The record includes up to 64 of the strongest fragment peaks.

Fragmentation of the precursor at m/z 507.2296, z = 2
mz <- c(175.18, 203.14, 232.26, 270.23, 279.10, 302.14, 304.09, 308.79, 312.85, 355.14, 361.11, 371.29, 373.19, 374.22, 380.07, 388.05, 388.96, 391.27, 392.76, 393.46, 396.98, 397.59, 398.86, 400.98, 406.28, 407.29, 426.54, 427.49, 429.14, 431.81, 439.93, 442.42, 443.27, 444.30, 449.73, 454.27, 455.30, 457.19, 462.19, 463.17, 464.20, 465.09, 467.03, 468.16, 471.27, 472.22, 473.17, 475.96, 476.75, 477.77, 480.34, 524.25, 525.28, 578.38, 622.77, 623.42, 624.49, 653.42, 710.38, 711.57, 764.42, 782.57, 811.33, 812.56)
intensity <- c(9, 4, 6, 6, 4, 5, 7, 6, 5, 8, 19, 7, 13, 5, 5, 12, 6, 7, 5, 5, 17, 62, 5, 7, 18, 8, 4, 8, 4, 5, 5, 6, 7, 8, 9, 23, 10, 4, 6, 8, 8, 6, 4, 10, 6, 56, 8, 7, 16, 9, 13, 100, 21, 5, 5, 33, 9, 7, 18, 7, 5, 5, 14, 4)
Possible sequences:
1. SDTSVYEGR (very high)
PTMs: none
Chemical formula: C41H64N12O18
Error: -1.5 ppm
Intensity explained: 49%
Cleavages seen: 6 of 8
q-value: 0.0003
Protein: dihydropyrimidinase (LOC123071126, A0A9R1FMY8)
Explained peaks:
232.26: y2+
361.11: y3+
524.25: y4+
623.42: y5+
710.38: y6+
811.33: y7+
406.28: y7++
203.14: b2+
304.09: b3+
391.27: b4+
653.42: b6+
373.19: b4-H2O+
472.22: b5-H2O+
764.42: b7-H2O+
175.18: y1+ or a2+
374.22: b4-H2O+ isotope
473.17: b5-H2O+ isotope
525.28: y4+ isotope
624.49: y5+ isotope
711.57: y6+ isotope

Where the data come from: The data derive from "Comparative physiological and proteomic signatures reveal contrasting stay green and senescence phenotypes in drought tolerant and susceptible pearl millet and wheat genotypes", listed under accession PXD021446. The study's record names Triticum aestivum and [Pennisetum] glaucum subsp. monodii. SDS/phenol protein extraction, SDS-PAGE pre-fractionation, in-gel trypsin digestion; 1 µg peptides on EASY-Spray C18 50 cm column, 90 min gradient, nESI-MS/MS on LTQ Orbitrap Elite, top-20 CID data-dependent acquisition; NSAF label-free quantification. The digest was prepared with trypsin. How were the spectra acquired? On LTQ Orbitrap Elite, using CID. Low-resolution MS/MS; allow 0.5 m/z on fragment masses.